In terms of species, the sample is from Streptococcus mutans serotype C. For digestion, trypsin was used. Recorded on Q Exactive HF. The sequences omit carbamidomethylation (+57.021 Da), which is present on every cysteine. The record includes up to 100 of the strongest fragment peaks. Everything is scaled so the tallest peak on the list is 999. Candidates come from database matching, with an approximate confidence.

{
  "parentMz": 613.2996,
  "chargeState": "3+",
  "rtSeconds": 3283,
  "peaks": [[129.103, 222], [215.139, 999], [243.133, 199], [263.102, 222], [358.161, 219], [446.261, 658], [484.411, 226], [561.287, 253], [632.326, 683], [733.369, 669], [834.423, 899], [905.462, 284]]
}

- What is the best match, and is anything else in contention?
  LEDFQAQTATTADGIEK 99%

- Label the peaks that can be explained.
  y(4) 446.261, y(5) 561.287, y(6) 632.326, y(7) 733.369, y(8) 834.423, y(9) 905.462, b(2) 243.133, b(3) 358.161, y(1)-H2O 129.103, a(2) 215.139, int. DF 263.102

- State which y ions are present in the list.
  y4, y5, y6, y7, y8 and y9.

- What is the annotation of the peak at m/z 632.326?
  That's y(6) at m/z 632.326, in other words the last 6 residues (ADGIEK), charge 1+.

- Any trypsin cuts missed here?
  It has none.